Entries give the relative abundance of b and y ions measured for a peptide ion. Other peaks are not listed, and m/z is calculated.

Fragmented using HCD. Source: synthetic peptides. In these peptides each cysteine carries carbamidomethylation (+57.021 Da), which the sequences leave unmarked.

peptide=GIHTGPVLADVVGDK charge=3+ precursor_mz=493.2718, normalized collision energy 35
147.113 0.23 <y(1)>
171.113 0.03 <b(2)>
209.618 0.01 <y(4)++>
233.624 0.01 <b(5)++>
259.153 0.03 <y(5)++>
262.140 0.20 <y(2)>
282.150 0.37 <b(6)++>
308.172 0.21 <b(3)>
319.161 0.90 <y(3)>
331.685 0.04 <b(7)++>
352.185 0.01 <y(7)++>
388.227 0.05 <b(8)++>
408.727 0.02 <y(8)++>
409.219 0.20 <b(4)>
418.230 0.84 <y(4)>
423.745 0.02 <b(9)++>
466.241 0.39 <b(5)>
481.259 0.03 <b(10)++>
517.298 0.44 <y(5)>
535.298 0.02 <y(11)++>
563.294 0.11 <b(6)>
580.327 0.02 <b(12)++>
632.325 0.76 <y(6)>
654.351 0.01 <y(13)++>
662.362 1.00 <b(7)>
703.362 0.95 <y(7)>
775.446 0.21 <b(8)>
816.446 0.26 <y(8)>
846.483 0.02 <b(9)>
915.515 0.02 <y(9)>
961.510 0.08 <b(10)>
1060.579 0.01 <b(11)>

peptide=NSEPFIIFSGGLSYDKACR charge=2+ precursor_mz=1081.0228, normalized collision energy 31
175.119 0.11 <y(1)>
202.082 0.46 <b(2)>
331.125 0.39 <b(3)>
335.150 0.11 <y(2)>
406.187 0.21 <y(3)>
428.178 0.11 <b(4)>
534.282 0.66 <y(4)>
575.246 0.27 <b(5)>
607.285 0.03 <y(11)++>
649.309 0.12 <y(5)>
680.819 0.08 <y(12)++>
688.330 0.37 <b(6)>
737.361 0.08 <y(13)++>
793.903 0.06 <y(14)++>
801.414 0.21 <b(7)>
812.372 0.13 <y(6)>
867.438 0.04 <y(15)++>
899.404 0.35 <y(7)>
915.964 0.73 <y(16)++>
948.483 0.03 <b(8)>
980.485 0.08 <y(17)++>
1012.488 0.09 <y(8)>
1035.515 0.02 <b(9)>
1069.510 0.22 <y(9)>
1126.531 0.54 <y(10)>
1213.563 0.78 <y(11)>
1360.631 1.00 <y(12)>
1473.715 0.68 <y(13)>
1586.800 0.08 <y(14)>
1830.921 0.03 <y(16)>

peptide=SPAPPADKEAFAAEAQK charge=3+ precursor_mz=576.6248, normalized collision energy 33
147.113 0.10 <y(1)>
185.092 0.56 <b(2)>
256.129 0.31 <b(3)>
275.171 0.07 <y(2)>
346.208 0.16 <y(3)>
353.182 0.04 <b(4)>
382.701 0.01 <y(7)++>
447.222 0.01 <b(9)++>
450.235 0.04 <b(5)>
475.251 0.08 <y(4)>
521.272 0.02 <b(6)>
546.288 0.19 <y(5)>
546.788 0.02 <y(10)++>
604.301 0.03 <y(11)++>
617.325 0.22 <y(6)>
627.312 0.02 <b(13)++>
636.299 0.03 <b(7)>
639.820 0.04 <y(12)++>
688.346 0.52 <y(13)++>
736.873 1.00 <y(14)++>
764.394 0.19 <y(7)>
772.391 0.16 <y(15)++>
820.918 0.01 <y(16)++>
835.431 0.16 <y(8)>
893.436 0.01 <b(9)>
964.473 0.12 <y(9)>
1092.568 0.05 <y(10)>
1207.595 0.03 <y(11)>
1278.632 0.02 <y(12)>
1375.685 0.08 <y(13)>

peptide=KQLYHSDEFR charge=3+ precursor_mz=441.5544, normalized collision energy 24
175.119 0.43 <y(1)>
226.119 0.09 <y(3)++>
322.187 0.35 <y(2)>
335.687 0.38 <b(5)++>
379.203 0.20 <b(6)++>
395.678 0.24 <y(6)++>
436.717 0.57 <b(7)++>
451.230 0.26 <y(3)>
477.209 0.29 <y(7)++>
501.238 0.31 <b(8)++>
533.751 0.70 <y(8)++>
566.257 0.24 <y(4)>
597.781 1.00 <y(9)++>
653.289 0.70 <y(5)>

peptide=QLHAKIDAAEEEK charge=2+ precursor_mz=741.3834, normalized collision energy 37
147.113 1.00 <y(1)>
276.155 0.86 <y(2)>
379.209 0.97 <b(3)>
405.198 0.37 <y(3)>
450.246 0.25 <b(4)>
534.241 0.39 <y(4)>
578.341 0.09 <b(5)>
605.278 0.31 <y(5)>
620.812 0.49 <y(11)++>
676.315 0.59 <y(6)>
691.425 0.09 <b(6)>
791.342 0.74 <y(7)>
904.426 0.64 <y(8)>
1032.521 0.93 <y(9)>
1103.558 0.79 <y(10)>
1240.617 0.40 <y(11)>

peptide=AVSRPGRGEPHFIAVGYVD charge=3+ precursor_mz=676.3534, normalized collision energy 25
134.045 0.06 <y(1)>
171.113 0.01 <b(2)>
233.113 0.28 <y(2)>
396.177 0.02 <y(3)>
453.198 0.01 <y(4)>
455.746 0.03 <b(9)++>
552.266 0.02 <y(5)>
572.802 0.03 <b(11)++>
646.336 0.05 <b(12)++>
702.878 0.09 <b(13)++>
738.397 0.15 <b(14)++>
787.931 0.19 <b(15)++>
807.407 0.01 <y(15)++>
816.442 0.76 <b(16)++>
897.974 1.00 <b(17)++>
910.485 0.01 <b(9)>
947.508 0.05 <b(18)++>

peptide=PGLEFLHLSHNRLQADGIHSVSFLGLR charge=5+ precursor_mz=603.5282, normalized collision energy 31
155.081 0.55 <b(2)>
175.119 0.26 <y(1)>
268.166 0.21 <b(3)>
288.203 0.05 <y(2)>
345.224 0.26 <y(3)>
397.208 0.17 <b(4)>
397.713 0.36 <b(7)++>
454.255 0.05 <b(8)++>
458.309 0.23 <y(4)>
497.771 0.06 <b(9)++>
508.288 0.32 <y(9)++>
544.277 0.19 <b(5)>
548.299 0.07 <b(14)+++>
590.332 0.29 <y(16)+++>
593.341 0.19 <y(11)++>
605.377 0.30 <y(5)>
610.320 0.13 <b(16)+++>
623.322 0.05 <b(11)++>
628.346 0.08 <y(17)+++>
629.327 0.42 <b(17)+++>
650.854 0.05 <y(12)++>
657.361 0.21 <b(6)>
667.022 0.10 <b(18)+++>
674.033 0.08 <y(18)+++>
686.373 0.04 <y(13)++>
692.409 1.00 <y(6)>
703.043 0.32 <y(19)+++>
712.708 0.05 <b(19)+++>
740.738 0.27 <y(20)+++>
786.424 0.19 <y(21)+++>
791.477 0.37 <y(7)>
794.420 0.10 <b(7)>
878.509 0.52 <y(8)>
943.487 0.40 <b(17)++>
1000.029 0.09 <b(18)++>
1015.568 0.05 <y(9)>
1110.603 0.06 <y(20)++>

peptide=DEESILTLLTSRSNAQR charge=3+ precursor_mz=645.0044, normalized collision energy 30
175.119 0.02 <y(1)>
245.077 0.39 <b(2)>
303.178 0.01 <y(2)>
366.199 0.01 <y(6)++>
374.119 0.11 <b(3)>
374.215 0.01 <y(3)>
409.715 0.02 <y(7)++>
460.239 0.06 <y(8)++>
461.151 0.08 <b(4)>
488.258 0.01 <y(4)>
516.781 0.10 <y(9)++>
573.323 0.13 <y(10)++>
574.235 0.02 <b(5)>
575.290 0.01 <y(5)>
623.847 0.48 <y(11)++>
680.389 1.00 <y(12)++>
687.320 0.01 <b(6)>
736.931 0.32 <y(13)++>
780.447 0.70 <y(14)++>
788.367 0.01 <b(7)>
844.968 0.60 <y(15)++>
909.489 0.01 <y(16)++>

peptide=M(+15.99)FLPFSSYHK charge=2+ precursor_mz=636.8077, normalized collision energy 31
147.113 0.23 <y(1)>
284.172 0.17 <y(2)>
295.111 0.45 <b(2)>
408.195 0.58 <b(3)>
621.299 0.12 <y(5)>
768.367 0.08 <y(6)>
865.420 1.00 <y(7)>
978.504 0.17 <y(8)>